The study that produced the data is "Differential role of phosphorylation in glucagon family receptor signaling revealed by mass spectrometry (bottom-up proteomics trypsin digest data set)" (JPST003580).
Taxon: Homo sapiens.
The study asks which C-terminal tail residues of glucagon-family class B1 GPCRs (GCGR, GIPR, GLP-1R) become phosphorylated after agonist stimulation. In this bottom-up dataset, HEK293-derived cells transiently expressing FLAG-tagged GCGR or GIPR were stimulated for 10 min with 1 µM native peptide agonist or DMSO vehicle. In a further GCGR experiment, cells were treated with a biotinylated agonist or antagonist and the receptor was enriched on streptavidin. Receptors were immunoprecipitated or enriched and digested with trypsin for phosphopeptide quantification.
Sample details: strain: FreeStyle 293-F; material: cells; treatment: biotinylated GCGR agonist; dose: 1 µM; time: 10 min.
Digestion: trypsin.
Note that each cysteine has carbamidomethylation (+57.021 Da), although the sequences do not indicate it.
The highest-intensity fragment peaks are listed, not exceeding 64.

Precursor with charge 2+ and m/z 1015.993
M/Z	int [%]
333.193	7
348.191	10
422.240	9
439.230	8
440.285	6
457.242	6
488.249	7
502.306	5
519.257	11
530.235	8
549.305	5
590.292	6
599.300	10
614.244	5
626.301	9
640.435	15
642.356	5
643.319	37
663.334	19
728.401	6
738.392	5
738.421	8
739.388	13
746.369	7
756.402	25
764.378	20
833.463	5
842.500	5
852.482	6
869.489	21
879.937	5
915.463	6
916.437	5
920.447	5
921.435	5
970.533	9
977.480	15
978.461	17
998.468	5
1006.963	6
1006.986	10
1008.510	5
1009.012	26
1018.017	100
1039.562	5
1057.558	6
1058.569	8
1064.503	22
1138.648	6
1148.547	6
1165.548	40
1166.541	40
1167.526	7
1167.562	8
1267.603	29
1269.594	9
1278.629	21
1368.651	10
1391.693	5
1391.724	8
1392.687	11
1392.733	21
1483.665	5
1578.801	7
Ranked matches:
#1 SIFSLDTPEQYQEAFQK [probable, 90%]
PTMs: none; Elemental formula: C92H135N21O31; Bonds covered: 5 of 16; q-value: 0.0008; Protein's organism: Homo sapiens; Residues whose order the peaks leave open: S1-F3, S4-L5, P8-A14, F15-K17
Labelled peaks: 1267.603 is y10+ | 764.378 is b7+ | 663.334 is b6+ | 1368.651 is y11+ | 1006.986 is precursor-H2O++ | 348.191 is b3+ | 422.240 is y3+ | 746.369 is b7-H2O+ | 1483.665 is y12+